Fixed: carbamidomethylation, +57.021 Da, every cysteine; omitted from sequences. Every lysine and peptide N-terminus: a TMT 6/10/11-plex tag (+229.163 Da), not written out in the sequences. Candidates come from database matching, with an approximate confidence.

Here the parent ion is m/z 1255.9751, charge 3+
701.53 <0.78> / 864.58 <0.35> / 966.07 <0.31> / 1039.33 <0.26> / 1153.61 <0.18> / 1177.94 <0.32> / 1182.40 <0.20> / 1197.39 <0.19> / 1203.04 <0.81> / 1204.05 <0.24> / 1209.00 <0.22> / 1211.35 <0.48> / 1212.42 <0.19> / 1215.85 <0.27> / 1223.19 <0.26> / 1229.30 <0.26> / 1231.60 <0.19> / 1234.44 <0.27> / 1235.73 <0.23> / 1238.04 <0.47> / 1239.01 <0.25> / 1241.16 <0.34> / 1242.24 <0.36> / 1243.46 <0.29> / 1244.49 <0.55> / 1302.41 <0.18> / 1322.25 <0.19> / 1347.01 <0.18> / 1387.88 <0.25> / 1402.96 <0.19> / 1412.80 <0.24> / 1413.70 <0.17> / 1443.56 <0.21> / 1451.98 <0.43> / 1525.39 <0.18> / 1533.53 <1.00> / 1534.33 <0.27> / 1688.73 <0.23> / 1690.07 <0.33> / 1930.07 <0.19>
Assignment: AFAGDIAN[Deamidated]QLATDAVQIFGGYGFNTEYPVEK (0.50); alternatively AFAGDIANQ[Deamidated]LATDAVQIFGGYGFNTEYPVEK (0.30); alternatively another sequence or form (0.20)
The site of the modification is ambiguous.
Measured neutral mass: 3764.903 Da
Identified fragments (top candidate): b27^2 1533.53, y4 701.53, b26^2 1451.98, y5 864.58, y13 1690.07, b21^2 1177.94, b18^2 1039.33, y10 1412.80, b15 1688.73, y19^2 1182.40, b22-H2O^2 1197.39, b17 1930.07, b10 1231.60, y10 13C 1413.70

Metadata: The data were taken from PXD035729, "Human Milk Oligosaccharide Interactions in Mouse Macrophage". Biological source: Mus musculus. Sample conditions: strain: RAW 264.7; material: macrophage cells; extract: streptavidin enrichment of probe-crosslinked proteins. enzyme=trypsin. The experiment used CID for fragmentation. Expect fragment mass errors of up to 0.5 m/z.